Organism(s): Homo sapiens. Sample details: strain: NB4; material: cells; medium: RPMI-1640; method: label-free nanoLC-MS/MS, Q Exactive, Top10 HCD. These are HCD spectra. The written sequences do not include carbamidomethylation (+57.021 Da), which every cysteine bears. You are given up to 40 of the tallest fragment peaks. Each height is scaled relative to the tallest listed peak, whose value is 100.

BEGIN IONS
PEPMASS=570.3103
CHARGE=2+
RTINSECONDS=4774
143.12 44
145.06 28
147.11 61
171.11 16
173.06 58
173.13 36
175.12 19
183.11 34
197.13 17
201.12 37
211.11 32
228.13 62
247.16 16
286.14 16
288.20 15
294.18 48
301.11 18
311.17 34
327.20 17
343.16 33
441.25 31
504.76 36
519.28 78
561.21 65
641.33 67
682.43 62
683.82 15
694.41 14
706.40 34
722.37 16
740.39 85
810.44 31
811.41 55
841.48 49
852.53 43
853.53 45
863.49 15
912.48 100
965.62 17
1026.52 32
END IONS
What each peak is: y1 +K = 147.11, y2 +F = 294.18, y3 +F = 441.25, y5 +AE = 641.33, y6 +V = 740.39, y8 +TA = 912.48, y9 +N = 1026.52, b2 +LN = 228.13, y9-H2O^2+ = 504.76, b2-NH3 = 211.11, b3-H2O = 311.17
ID: LNTAVAEFFK - very high
Modifications: none
Chemical formula: C54H82N12O15
Calculated monoisotopic mass: 1138.6023 Da
Precursor mass error: +3.3 ppm
Share of listed intensity explained: 38%
Bonds covered: 7 of 9
Protein's organism: Homo sapiens
Order not shown by the fragments: T3-A4, A6-E7